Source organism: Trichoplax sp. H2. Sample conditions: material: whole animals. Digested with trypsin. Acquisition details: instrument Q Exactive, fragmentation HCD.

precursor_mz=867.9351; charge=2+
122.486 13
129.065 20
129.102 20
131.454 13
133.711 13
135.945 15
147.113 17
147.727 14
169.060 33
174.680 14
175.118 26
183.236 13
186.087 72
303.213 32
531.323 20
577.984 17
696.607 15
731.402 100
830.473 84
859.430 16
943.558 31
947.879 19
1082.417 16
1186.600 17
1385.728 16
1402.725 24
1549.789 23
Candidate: GQFDTNELVAEVEKR (very high, 99%)
Modified residues: none
Molecular formula: C74H119N21O27
Theoretical neutral mass: 1733.8584 Da
Precursor mass error: -1.6 ppm
Cleavages seen: 8 of 14
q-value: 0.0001
From protein: Clathrin heavy chain (TRIADDRAFT_51044, B3SAN9)
Assignments: b2-17 169.06; y1 175.12; b2 186.09; y2 303.21; y4 531.32; y6 731.40; y7 830.47; p-17(2+) 859.43; y8 943.56; y12 1402.73; y13 1549.79